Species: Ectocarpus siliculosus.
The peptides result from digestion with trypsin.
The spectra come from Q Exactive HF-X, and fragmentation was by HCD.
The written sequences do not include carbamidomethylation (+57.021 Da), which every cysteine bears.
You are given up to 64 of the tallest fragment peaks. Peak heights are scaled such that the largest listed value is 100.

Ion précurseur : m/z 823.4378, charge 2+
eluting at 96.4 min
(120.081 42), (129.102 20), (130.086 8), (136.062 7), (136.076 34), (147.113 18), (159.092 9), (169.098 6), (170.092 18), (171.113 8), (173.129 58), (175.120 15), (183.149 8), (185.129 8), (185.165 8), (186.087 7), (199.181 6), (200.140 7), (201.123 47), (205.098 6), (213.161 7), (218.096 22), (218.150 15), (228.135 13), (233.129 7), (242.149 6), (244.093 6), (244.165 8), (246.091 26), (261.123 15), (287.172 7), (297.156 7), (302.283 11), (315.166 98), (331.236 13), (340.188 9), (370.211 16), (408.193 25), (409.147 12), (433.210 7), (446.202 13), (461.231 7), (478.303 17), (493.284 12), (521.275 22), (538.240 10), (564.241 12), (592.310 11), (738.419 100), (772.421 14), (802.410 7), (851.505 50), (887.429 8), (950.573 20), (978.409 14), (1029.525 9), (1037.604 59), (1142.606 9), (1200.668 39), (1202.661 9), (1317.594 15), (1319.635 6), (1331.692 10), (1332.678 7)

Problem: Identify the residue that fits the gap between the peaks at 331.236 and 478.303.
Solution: Observed 147.067, residue mass 147.068, matched to phenylalanine (F).

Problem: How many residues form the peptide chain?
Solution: 14 residues long.

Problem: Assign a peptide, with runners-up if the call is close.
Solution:
* SLNMYSVLPYFLAK, 0.99

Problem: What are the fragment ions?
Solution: 738.419 (y(6)+), 315.166 (b(3)+), 1037.604 (y(9)+), 173.129 (a(2)+), 851.505 (y(7)+), 201.123 (b(2)+), 120.081 (imm F), 1200.668 (y(10)+), 136.076 (imm Y), 246.091 (internal-NM), 408.193 (internal-PYF), 218.096 (internal-NM-CO), 521.275 (internal-LPYF), 950.573 (y(8)+), 129.102 (y(1)-H2O+), 147.113 (y(1)+), 478.303 (y(4)+), 218.150 (y(2)+), 261.123 (internal-PY), 228.135 (internal-LN), 331.236 (y(3)+), 592.310 (internal-PYFLA), 185.165 (internal-VL-CO), 185.129 (internal-LA), 130.086 (y(1)-NH3+), 213.161 (internal-VL), 287.172 (a(3)+), 233.129 (internal-PY-CO), 200.140 (y(2)-H2O+), 297.156 (b(3)-H2O+)

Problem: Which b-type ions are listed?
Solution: b2 and b3.